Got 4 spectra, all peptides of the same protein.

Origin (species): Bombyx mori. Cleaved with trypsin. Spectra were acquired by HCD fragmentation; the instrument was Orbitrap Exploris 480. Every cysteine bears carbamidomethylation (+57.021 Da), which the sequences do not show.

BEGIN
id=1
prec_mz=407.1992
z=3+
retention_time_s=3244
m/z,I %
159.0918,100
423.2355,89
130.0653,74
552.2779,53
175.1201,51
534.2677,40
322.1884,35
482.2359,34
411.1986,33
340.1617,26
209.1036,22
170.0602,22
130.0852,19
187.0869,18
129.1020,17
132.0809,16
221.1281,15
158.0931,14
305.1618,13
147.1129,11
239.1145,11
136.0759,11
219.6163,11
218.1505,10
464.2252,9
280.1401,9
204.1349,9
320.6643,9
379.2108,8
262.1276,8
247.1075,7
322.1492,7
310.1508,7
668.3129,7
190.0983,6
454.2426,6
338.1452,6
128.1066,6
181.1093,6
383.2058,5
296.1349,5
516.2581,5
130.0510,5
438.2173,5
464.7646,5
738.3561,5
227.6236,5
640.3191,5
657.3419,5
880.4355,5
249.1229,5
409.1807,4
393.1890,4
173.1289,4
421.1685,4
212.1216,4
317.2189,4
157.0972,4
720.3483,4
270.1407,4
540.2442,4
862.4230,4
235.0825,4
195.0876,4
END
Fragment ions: y1 +R 175.1201, y2 +F 322.1884, y3 +T 423.2355, y3^2 212.1216, y4 +E 552.2779, y5 +W 738.3561, y7 +AA 880.4355, b3 +TTH 340.1617, b4 +A 411.1986, b5 +A 482.2359, b6 +W 668.3129, y1-NH3 158.0931, y2-NH3 305.1618, y4-H2O 534.2677, y5-H2O 720.3483, y7-H2O 862.4230, b3-H2O 322.1492, b4-H2O 393.1890, b5-H2O 464.2252, a4 383.2058, a5 454.2426, a6 640.3191, int. HA-CO 181.1093, int. HA 209.1036, int. TF-CO 221.1281, int. TH 239.1145, int. TF 249.1229, int. HAA 280.1401, int. THA 310.1508, imm. W 159.0918
Candidates, best first:
1. TTHAAWETFR (prob. 0.99)

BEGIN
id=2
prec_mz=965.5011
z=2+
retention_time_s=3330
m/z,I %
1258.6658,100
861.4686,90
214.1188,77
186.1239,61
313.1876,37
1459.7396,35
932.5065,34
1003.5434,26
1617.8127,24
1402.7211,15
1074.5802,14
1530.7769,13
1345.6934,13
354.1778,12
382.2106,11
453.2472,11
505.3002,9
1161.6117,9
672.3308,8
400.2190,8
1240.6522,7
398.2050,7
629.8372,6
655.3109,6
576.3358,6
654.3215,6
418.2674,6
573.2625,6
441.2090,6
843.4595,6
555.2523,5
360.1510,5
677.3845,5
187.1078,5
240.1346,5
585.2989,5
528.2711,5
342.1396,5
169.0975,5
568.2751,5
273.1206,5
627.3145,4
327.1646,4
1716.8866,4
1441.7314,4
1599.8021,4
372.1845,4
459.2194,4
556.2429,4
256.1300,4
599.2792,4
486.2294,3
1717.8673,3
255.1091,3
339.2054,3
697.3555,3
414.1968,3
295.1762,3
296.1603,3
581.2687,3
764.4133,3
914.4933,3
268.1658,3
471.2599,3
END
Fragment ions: y4 418.2674, y5 +S 505.3002, y6 +A 576.3358, y7 +T 677.3845, y8 +S 764.4133, y9 +P 861.4686, y10 +A 932.5065, y11 +A 1003.5434, y12 +A 1074.5802, y13 +S 1161.6117, y14 +P 1258.6658, y14^2 629.8372, y15 +S 1345.6934, y16 +G 1402.7211, y17 +G 1459.7396, y18 +A 1530.7769, y19 +S 1617.8127, y20 +V 1716.8866, b2 +NV 214.1188, b3 +V 313.1876, b4 +S 400.2190, b5 +A 471.2599, b7 +GG 585.2989, b8 +S 672.3308, y9-H2O 843.4595, y10-H2O 914.4933, y14-H2O 1240.6522, y17-H2O 1441.7314, y19-H2O 1599.8021, b3-H2O 295.1762, b3-NH3 296.1603, b4-H2O 382.2106, b5-H2O 453.2472, b7-NH3 568.2751, b8-H2O 654.3215, b8-NH3 655.3109, a2 186.1239, int. AP 169.0975, int. VS 187.1078, int. AAP 240.1346, int. PSA 256.1300, int. SAGG 273.1206, int. PSAA 327.1646, int. PSAAA 398.2050
Candidates, best first:
1. NVVSAGGSPSAAAPSTASGTLK (prob. 0.99)

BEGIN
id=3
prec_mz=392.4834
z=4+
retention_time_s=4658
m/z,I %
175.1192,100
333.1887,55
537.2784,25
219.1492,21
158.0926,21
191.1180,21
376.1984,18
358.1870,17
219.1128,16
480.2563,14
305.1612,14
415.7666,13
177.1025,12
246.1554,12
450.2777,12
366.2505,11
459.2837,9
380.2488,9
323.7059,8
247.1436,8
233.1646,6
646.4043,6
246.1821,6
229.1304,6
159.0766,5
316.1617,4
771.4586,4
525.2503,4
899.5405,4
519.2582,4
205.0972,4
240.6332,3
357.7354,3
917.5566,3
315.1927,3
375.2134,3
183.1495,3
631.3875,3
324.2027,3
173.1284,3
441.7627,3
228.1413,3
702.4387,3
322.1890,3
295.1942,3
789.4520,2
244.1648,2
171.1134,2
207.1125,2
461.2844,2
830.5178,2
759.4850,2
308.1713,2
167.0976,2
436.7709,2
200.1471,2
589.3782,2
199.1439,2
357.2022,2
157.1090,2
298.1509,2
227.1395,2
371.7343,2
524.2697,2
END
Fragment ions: y1 +R 175.1192, y2 +A 246.1554, y3 +S 333.1887, y3^2 167.0976, y4 +F 480.2563, y4^2 240.6332, y5 +G 537.2784, b5 589.3782, b5^2 295.1942, b6 +G 646.4043, b6^2 323.7059, b7 +L 759.4850, b7^2 380.2488, b8 +A 830.5178, b8^2 415.7666, b9 +S 917.5566, b9^2 459.2837, y1-H2O 157.1090, y1-NH3 158.0926, y2-NH3 229.1304, y3-NH3 316.1617, b6-NH3^2 315.1927, b7-NH3^2 371.7343, b9-H2O 899.5405, b9-H2O^2 450.2777, int. AS 159.0766, int. GL 171.1134, int. GF-CO 177.1025, int. GF 205.0972, int. LHG 308.1713, int. PILH 461.2844
Candidates, best first:
1. KPILHGLASLGFSAR (prob. 0.99)

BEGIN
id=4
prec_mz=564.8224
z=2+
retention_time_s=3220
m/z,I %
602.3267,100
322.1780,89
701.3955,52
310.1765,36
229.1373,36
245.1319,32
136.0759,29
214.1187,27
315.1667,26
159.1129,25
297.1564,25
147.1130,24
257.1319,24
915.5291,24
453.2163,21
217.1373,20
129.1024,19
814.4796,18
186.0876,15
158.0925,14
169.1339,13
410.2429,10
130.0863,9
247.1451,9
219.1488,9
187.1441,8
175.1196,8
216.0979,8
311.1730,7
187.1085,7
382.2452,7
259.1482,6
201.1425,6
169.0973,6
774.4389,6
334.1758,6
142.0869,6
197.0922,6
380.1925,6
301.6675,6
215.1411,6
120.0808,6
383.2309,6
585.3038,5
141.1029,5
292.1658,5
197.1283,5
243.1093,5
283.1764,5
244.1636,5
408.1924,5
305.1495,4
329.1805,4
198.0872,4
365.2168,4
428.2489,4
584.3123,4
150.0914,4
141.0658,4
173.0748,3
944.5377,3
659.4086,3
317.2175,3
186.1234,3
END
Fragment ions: y1 +R 175.1196, y6 602.3267, y6^2 301.6675, y7 +V 701.3955, y8 +I 814.4796, y9 +T 915.5291, b2 +VN 214.1187, b3 +T 315.1667, b4 +I 428.2489, y1-NH3 158.0925, y6-H2O 584.3123, y6-NH3 585.3038, b2-NH3 197.0922, b3-H2O 297.1564, b4-H2O 410.2429, a2 186.1234, int. NTI-H2O 311.1730, int. NTI 329.1805
Candidates, best first:
1. VNTIVPTAASR (prob. 0.99)
Probably co-isolated: NAGIDGSVVVAK, 2+, precursor 565.31. Ions: y1 147.1130, b2 186.0876, b3 243.1093, y3 317.2175, y7 659.4086, y8 774.4389, y10 944.5377

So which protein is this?
Peroxisomal multifunctional enzyme type 2 (101745499, A0A8R2AN00).

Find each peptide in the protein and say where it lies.
TTHAAWETFR (128-137), VNTIVPTAASR (187-197), KPILHGLASLGFSAR (511-525), NVVSAGGSPSAAAPSTASGTLK (590-611).

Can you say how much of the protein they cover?
The peptides include 58 of the 722 residues of the protein (8%).